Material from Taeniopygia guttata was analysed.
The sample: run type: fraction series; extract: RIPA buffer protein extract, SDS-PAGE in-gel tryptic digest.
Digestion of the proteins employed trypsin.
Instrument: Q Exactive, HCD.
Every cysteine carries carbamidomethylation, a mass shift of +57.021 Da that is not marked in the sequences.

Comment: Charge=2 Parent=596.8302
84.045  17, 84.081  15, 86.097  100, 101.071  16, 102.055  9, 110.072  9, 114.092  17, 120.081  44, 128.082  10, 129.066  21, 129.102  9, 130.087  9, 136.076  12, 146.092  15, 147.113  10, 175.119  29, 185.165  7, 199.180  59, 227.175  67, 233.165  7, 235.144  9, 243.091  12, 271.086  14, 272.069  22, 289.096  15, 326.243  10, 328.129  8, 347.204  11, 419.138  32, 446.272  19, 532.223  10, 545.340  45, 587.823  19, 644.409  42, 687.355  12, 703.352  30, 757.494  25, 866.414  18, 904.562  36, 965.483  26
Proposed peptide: QCFLVVVATR - 0.99
Modified residues: only the fixed ones | Formula: C53H89N15O14S | Monoisotopic mass: 1191.6434 Da | Explained intensity: 55% | Backbone bonds with an ion: 7 of 9 | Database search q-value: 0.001 | Observed mass: 1191.646 Da | Termini: one end was not made by the enzyme | Order not fixed by the main ion series: Q1-C2, A8-T9
Identified fragments: y1 = 175.119, y3 = 347.204, y4 = 446.272, y5 = 545.340, y6 = 644.409, y7 = 757.494, y8 = 904.562, b2 = 289.096, b2-H2O = 271.086, b2-NH3 = 272.069, b3-NH3 = 419.138, b4-NH3 = 532.223, a1 = 101.071, precursor-H2O^2 = 587.823, imm(Q-NH3) = 84.045, imm(L/I) = 86.097, imm(F) = 120.081